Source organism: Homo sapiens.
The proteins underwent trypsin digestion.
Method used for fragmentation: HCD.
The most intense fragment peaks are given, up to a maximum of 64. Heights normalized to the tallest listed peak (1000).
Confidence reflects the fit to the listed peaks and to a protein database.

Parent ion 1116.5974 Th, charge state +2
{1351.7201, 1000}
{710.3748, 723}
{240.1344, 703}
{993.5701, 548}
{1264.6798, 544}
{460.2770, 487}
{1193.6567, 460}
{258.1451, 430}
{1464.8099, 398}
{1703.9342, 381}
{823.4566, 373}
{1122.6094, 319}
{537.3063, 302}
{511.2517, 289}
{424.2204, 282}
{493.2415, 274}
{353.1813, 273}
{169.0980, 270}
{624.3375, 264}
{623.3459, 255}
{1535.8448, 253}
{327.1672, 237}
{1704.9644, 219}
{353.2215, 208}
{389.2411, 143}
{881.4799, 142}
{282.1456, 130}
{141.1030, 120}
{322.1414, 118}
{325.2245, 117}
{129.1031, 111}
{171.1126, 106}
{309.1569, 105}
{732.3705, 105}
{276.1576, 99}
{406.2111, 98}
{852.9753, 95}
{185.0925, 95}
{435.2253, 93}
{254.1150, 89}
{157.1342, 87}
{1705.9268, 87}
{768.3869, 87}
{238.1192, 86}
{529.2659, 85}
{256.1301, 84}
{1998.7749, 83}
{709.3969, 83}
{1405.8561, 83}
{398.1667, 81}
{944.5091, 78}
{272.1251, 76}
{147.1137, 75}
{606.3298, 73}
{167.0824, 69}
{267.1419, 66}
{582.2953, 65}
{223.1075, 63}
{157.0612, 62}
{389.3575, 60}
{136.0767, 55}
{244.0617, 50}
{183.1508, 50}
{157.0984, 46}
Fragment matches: y1 +K = 147.1137; y2 +Q[+0.9840] = 276.1576; y3 +I = 389.2411; y4 +A = 460.2770; y5 +Y = 623.3459; y6 +S = 710.3748; y7 +I = 823.4566; y9 +GL = 993.5701; y10 +E = 1122.6094; y11 +A = 1193.6567; y12 +A = 1264.6798; y13 +S = 1351.7201; y14 +L = 1464.8099; y15 +A = 1535.8448; y17 +PA = 1703.9342; y19²⁺ +PS = 944.5091; b2 +IG = 171.1126; b3 +S = 258.1451; b6 +SPS = 529.2659; b9 +PAA = 768.3869; b10 +L = 881.4799; y1-H2O = 129.1031; y12-NH3²⁺ = 624.3375; b3-H2O = 240.1344; b4-H2O = 327.1672; b5-H2O = 424.2204; b6-H2O = 511.2517; int PA-CO = 141.1030; int SP-CO = 157.0984; int SP-H2O = 167.0824; int PA = 169.0980; int SP = 185.0925; int SPA-H2O = 238.1192; int SSP-H2O = 254.1150; int SPA = 256.1301; int SSP = 272.1251; int PSP = 282.1456; int SYA = 322.1414; int PSPA = 353.1813; int PAAL = 353.2215; int ISYA = 435.2253; int PSPAAL = 537.3063; immonium Y = 136.0767
Peptide: IGSSPSPAALSAAEGLISYAIQ[+0.9840]K
Match probability: 99%
Other candidates: none
Molecular formula: C99H162N24O34
Theoretical neutral mass: 2231.1685 Da
Error: +5.2 ppm
Matched intensity: 85%
From protein: Peptidoglycan recognition protein 3 (PGLYRP3, Q96LB9)
Residues: 125-147
Organism: Homo sapiens